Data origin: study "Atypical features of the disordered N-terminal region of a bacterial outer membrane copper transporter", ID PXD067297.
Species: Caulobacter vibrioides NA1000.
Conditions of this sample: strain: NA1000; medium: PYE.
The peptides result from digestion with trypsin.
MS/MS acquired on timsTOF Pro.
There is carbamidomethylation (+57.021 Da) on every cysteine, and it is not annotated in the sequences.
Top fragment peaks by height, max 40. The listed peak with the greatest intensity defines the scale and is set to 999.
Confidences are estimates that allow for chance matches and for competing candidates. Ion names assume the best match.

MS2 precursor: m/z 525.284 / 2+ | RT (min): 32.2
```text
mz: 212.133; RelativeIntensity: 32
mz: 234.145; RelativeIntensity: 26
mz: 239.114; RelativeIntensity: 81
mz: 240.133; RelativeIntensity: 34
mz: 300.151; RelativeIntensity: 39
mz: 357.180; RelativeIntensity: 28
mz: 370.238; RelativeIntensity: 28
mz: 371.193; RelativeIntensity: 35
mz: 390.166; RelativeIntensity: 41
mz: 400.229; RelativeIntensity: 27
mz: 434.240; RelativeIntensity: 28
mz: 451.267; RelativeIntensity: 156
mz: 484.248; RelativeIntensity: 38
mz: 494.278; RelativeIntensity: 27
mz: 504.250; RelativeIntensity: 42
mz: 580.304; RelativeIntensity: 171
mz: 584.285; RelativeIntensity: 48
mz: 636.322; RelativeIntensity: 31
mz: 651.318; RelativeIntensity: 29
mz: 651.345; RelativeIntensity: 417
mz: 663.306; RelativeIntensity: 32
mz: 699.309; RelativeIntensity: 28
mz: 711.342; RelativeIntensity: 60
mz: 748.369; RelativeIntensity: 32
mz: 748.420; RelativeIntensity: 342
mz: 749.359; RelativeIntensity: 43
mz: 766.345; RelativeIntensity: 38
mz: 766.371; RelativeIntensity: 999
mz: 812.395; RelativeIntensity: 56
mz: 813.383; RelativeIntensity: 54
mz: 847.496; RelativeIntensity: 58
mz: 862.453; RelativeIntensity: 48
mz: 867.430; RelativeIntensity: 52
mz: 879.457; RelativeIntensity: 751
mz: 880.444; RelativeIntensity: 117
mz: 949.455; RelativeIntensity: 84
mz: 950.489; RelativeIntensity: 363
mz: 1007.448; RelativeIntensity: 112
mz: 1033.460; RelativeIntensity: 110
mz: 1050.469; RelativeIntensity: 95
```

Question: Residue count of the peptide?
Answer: Peptide length = 9 residues.

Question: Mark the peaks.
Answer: [(451.267, "y(3) +YLR"), (580.304, "y(4) +E"), (651.345, "y(5) +A"), (766.371, "y(6) +D"), (879.457, "y(7) +L"), (950.489, "y(8) +A"), (434.240, "y(3)-NH3"), (748.369, "y(6)-H2O"), (371.193, "int(ALDA)")]

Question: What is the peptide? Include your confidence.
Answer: VALDAEYLR [99%]
Looks chimeric with: THLDFFDR, charge 2, m/z 525.75; its peaks: b(2) 239.114, y(4) 584.285, y(5) 699.309, y(6) 812.395, y(7) 949.455